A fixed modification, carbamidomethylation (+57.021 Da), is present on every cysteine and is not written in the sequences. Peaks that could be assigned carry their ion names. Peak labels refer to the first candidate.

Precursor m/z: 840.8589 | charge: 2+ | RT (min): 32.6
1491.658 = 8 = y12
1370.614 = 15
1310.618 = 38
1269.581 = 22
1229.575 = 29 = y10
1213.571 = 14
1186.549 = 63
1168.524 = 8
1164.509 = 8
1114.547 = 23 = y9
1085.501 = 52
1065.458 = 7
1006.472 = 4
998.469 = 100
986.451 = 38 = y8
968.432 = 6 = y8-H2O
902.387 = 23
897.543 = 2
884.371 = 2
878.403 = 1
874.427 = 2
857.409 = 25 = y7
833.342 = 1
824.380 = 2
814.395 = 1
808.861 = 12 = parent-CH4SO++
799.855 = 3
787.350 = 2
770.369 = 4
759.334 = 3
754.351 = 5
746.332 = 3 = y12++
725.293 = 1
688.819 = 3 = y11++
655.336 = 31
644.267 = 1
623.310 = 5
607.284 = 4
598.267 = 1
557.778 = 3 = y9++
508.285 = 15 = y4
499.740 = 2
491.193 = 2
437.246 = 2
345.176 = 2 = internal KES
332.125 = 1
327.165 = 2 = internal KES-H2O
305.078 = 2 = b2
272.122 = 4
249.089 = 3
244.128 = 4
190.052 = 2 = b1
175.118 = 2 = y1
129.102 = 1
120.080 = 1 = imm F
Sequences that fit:
- (+42.01)-M(+15.99)DFDKESDFGYIR | fairly high
- (+42.01)-M(+15.99)DFDKESFDGYIR | very low
The peaks leave doubt about the order of one residue pair.
Molecular formula: C74H105N17O26S
Monoisotopic mass: 1679.7137 Da
Matched intensity: 28%
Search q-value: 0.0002
Protein: H(+)-transporting two-sector ATPase (PPAR00522_LOCUS7494, A0A6U0VAK8)
Residues: 1-13
Measured neutral mass: 1679.703 Da

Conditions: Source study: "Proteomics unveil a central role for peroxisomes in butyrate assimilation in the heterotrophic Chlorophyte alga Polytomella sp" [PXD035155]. Sample source (organism): Polytomella sp. SAG 198.80. The sample: strain: SAG 198.80; material: cells; medium: HAP medium with acetate (1 gC/L); time: exponential growth phase. For digestion, trypsin was used. The mass spectrometer used for acquisition was Q Exactive HF.